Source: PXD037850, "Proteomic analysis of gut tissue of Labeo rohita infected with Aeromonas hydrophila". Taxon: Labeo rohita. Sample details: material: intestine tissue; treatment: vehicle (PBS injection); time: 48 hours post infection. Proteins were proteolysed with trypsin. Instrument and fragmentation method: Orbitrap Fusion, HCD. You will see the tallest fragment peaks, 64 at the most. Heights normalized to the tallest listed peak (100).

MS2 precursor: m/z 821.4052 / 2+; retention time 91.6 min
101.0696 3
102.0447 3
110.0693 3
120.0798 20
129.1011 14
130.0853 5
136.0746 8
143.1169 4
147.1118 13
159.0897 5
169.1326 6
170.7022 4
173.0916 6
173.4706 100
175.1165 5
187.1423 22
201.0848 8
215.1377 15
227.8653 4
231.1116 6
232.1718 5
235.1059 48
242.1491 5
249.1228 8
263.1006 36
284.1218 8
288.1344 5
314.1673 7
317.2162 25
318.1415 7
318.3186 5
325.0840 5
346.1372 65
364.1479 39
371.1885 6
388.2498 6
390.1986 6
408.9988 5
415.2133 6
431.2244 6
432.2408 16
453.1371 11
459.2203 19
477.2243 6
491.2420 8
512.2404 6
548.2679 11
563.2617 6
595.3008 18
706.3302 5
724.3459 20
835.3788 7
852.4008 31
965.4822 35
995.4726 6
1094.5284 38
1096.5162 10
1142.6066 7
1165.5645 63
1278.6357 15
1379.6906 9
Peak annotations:
147.11	y1+ +K
317.22	y3+ +GL
432.24	y4+ +D
595.30	y5+ +Y
724.35	y6+ +E
852.40	y7+ +Q
965.48	y8+ +L
1094.53	y9+ +E
1165.56	y10+ +A
1379.69	y12+ +TL
263.10	b2+ +DF
364.15	b3+ +T
548.27	b5+ +LA
129.10	y1-H2O+
130.09	y1-NH3+
415.21	y4-NH3+
706.33	y6-H2O+
835.38	y7-NH3+
346.14	b3-H2O+
459.22	b4-H2O+
235.11	a2+
173.09	int AE-CO
187.14	int TL-CO
201.08	int AE
215.14	int TL
231.11	int FT-H2O
242.15	int LQ
249.12	int FT
314.17	int LAE
371.19	int ELQ
101.07	Q immonium
120.08	F immonium
136.07	Y immonium
Matches:
* DFTLAELQEYDGLK 99%
Chemical formula: C74H112N16O26
Monoisotopic mass: 1640.7934 Da
Precursor error: +1.5 ppm
Explained intensity: 70%
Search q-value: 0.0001
Observed mass: 1640.796 Da
Residues whose order the peaks leave open: D1-F2, G12-L13